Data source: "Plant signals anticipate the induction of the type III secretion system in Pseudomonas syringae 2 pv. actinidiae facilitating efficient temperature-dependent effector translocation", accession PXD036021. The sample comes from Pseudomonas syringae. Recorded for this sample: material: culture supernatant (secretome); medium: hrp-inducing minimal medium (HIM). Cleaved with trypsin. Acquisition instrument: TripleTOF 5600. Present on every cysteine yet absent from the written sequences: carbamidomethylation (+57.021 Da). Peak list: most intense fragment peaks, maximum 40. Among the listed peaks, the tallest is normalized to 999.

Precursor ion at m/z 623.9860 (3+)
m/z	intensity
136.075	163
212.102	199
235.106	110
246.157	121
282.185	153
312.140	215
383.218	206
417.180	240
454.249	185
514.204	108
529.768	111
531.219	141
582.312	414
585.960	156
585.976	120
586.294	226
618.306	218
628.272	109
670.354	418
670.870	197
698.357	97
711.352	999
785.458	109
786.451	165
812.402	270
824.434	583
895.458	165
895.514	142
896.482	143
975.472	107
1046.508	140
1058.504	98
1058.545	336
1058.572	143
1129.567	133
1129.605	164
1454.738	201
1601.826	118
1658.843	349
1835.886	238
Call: NPGFDPLAYAIEQAHAR (very strong)
Modifications: none
Elemental formula: C84H124N24O25
Share of listed intensity explained: 71%
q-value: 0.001
Neutral mass: 1868.936 Da
Assignments:
mz,ion
136.08,Y immonium
212.10,b2
235.11,internal-AY
246.16,y2
383.22,y3
417.18,internal-PGFD
454.25,y4
529.77,y9++
531.22,b5
582.31,y5
618.31,prec-NH3+++
628.27,b6
670.35,y12++
711.35,y6
812.40,b8
824.43,y7
895.46,y8
975.47,b9
1046.51,b10
1058.55,y9
1129.57,y10
1454.74,y13
1601.83,y14
1658.84,y15